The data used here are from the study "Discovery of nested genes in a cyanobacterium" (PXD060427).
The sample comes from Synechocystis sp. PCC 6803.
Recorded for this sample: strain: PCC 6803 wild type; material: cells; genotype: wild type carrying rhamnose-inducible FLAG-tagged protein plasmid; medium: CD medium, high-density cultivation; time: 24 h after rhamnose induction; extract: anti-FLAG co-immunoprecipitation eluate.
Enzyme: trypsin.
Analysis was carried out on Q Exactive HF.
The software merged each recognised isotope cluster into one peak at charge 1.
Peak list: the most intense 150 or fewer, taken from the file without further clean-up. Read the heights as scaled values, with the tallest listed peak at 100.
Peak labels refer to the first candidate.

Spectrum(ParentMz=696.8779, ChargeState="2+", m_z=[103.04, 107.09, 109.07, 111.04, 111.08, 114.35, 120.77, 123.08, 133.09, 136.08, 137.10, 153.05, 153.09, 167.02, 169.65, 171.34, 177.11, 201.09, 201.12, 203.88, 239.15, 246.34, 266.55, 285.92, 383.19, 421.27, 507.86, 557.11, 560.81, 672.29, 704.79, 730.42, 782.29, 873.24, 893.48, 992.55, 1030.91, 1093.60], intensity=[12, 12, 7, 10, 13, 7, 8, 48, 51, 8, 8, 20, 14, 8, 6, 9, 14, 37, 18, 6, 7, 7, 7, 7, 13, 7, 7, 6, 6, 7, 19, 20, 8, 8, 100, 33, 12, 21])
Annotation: 730.42 y7 | 893.48 y8 | 992.55 y9 | 1093.60 y10 | 201.09 b2 | 383.19 b4-18 | 136.08 immonium Y
Peptide call: AEVTVYANGTVIR, 90%
Mods: none
Share of listed intensity explained: 38%
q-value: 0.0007
From protein: Ribosome hibernation promotion factor (hpf, P74518)
Taxon: Synechocystis sp.
Precursor neutral mass: 1391.741 Da
Stretches of unproven order: A1-E2, A7-R13